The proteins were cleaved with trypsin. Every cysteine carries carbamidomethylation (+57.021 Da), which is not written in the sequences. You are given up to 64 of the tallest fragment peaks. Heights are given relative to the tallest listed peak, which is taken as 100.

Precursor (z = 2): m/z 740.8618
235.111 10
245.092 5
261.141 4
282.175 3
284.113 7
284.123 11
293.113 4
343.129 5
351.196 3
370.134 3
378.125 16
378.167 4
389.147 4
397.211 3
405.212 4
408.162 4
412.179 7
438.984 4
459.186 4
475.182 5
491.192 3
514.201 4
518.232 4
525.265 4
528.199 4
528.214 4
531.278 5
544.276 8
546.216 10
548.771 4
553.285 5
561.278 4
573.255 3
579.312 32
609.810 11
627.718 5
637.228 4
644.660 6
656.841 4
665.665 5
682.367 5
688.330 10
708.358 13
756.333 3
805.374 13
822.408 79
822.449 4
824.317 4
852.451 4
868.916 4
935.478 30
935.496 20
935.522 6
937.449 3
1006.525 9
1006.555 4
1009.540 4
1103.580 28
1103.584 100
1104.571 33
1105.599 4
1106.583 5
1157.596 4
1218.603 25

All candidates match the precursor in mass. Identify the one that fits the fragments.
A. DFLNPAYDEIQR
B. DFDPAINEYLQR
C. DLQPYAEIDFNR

Candidate B: DFDPAINEYLQR.

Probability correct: 0.99
Fragment matches:
235.111 → a2
245.092 → b2-H2O
284.123 → internal DPA
293.113 → internal EY
378.125 → b3
405.212 → internal YLQ
475.182 → b4
525.265 → internal PAINE
528.214 → b5-H2O
546.216 → b5
609.810 → y10^2+
688.330 → internal PAINEY
708.358 → y5
756.333 → b7-NH3
805.374 → y6-NH3
822.408 → y6
935.496 → y7
1006.525 → y8
1103.584 → y9
1218.603 → y10